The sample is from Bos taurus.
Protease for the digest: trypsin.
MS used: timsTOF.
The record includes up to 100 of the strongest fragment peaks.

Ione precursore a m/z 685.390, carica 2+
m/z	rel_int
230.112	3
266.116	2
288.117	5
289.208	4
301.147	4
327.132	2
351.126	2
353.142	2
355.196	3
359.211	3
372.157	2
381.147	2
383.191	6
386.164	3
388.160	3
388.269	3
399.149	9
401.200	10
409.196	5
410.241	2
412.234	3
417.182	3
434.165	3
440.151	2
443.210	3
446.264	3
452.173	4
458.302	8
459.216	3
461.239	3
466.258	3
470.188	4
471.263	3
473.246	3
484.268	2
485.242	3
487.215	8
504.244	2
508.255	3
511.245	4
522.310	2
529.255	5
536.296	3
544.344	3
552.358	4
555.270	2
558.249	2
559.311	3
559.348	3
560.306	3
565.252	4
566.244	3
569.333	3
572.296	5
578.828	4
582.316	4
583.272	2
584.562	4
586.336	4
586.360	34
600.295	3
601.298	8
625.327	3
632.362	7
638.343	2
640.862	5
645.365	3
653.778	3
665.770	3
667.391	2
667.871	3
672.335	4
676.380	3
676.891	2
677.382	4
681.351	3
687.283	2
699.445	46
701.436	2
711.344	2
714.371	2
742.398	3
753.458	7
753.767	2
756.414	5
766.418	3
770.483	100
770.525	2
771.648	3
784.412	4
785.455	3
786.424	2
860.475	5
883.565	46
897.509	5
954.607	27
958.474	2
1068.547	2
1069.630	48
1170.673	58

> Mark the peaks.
[(770.48, "y7"), (1170.67, "y11"), (1069.63, "y10"), (699.45, "y6"), (883.57, "y8"), (586.36, "y5"), (954.61, "y9"), (401.20, "internal TDAL"), (399.15, "b4-NH3"), (458.30, "y4"), (487.22, "b5"), (753.46, "y7-NH3"), (288.12, "internal TDA"), (572.30, "a6"), (756.41, "a8"), (640.86, "y12-H2O^2"), (784.41, "b8"), (470.19, "b5-NH3"), (301.15, "b3"), (569.33, "y5-NH3"), (600.30, "b6"), (459.22, "a5"), (676.38, "precursor-H2O^2"), (230.11, "internal QT"), (583.27, "b6-NH3")]

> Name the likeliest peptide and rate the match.
1. AQTDALALQAVLR (very high, 99%)

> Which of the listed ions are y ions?
y4, y5, y6, y7, y8, y9, y10 and y11.

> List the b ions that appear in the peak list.
b3, b5, b6 and b8.